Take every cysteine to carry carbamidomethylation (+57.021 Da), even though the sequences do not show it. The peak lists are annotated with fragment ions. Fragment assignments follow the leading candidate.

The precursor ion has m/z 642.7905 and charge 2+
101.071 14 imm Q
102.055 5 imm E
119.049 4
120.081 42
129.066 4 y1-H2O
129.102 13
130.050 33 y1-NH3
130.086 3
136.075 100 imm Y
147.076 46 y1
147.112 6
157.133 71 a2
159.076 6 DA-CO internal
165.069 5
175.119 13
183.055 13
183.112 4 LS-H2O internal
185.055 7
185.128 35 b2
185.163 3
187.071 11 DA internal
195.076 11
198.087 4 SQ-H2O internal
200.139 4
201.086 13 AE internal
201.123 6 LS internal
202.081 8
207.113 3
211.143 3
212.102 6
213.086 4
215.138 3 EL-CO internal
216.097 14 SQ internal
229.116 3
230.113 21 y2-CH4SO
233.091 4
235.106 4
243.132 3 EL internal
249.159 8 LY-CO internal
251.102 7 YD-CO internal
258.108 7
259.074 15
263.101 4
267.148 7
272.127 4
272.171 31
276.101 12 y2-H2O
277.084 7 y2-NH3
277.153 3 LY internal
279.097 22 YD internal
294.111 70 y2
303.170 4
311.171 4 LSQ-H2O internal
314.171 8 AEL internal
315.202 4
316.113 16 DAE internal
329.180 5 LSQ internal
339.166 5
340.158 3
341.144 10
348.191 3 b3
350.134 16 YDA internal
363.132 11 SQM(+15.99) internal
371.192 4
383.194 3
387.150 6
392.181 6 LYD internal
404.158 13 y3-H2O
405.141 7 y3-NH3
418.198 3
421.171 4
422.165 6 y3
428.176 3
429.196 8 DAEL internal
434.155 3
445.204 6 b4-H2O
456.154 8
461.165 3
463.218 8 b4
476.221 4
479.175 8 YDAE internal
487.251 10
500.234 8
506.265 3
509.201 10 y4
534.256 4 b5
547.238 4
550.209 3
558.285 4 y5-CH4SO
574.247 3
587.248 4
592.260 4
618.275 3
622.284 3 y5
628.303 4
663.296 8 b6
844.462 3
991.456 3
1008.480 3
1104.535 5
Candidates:
* ALYDAELSQM(+15.99)Q: 99%
Modifications: oxidation on M10 | Chemical formula: C54H85N13O21S | Precursor mass error: -3.1 ppm | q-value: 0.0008

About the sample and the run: Species listed for the study: Mycobacterium tuberculosis and Homo sapiens. Conditions of this sample: extract: FASP tryptic digest. Protein cleavage by trypsin. Instrument and fragmentation method: Q Exactive, HCD.